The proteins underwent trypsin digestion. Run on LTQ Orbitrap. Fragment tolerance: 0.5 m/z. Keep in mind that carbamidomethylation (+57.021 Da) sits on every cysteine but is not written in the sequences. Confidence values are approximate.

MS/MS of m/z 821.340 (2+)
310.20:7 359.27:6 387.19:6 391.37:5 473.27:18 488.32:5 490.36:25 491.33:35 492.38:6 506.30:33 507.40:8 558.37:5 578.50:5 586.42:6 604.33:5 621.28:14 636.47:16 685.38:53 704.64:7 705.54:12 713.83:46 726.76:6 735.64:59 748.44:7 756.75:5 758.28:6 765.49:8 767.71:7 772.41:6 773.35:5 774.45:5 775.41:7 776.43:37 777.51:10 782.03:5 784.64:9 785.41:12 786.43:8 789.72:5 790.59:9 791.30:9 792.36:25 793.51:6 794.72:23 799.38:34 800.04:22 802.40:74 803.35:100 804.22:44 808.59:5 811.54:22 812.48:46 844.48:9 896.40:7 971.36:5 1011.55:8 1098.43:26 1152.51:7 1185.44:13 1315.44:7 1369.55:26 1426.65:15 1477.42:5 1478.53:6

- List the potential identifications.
  TNGPSSSDMEYYYK (prob. 0.99)

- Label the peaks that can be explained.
  y11^2: 685.38
y12^2: 713.83
precursor-18^2: 812.48
y7^2: 506.30
y11: 1369.55
y8: 1098.43
y3: 473.27
y4 or y10^2: 636.47
y12: 1426.65
y9: 1185.44
y5: 765.49
y7: 1011.55
y6: 896.40
y2: 310.20
b12-17: 1315.44
b11-17: 1152.51
b13-17: 1478.53
b13-18: 1477.42

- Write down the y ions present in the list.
  y2, y3, y5, y6, y7, y8, y9, y11 and y12.

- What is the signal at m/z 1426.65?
  That peak, m/z 1426.65, is y12: the last 12 residues (GPSSSDMEYYYK), charge 1+.

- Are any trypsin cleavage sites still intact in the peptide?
  None.

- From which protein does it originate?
  DNA primase small subunit (PRI1, P10363), residues 7 to 20.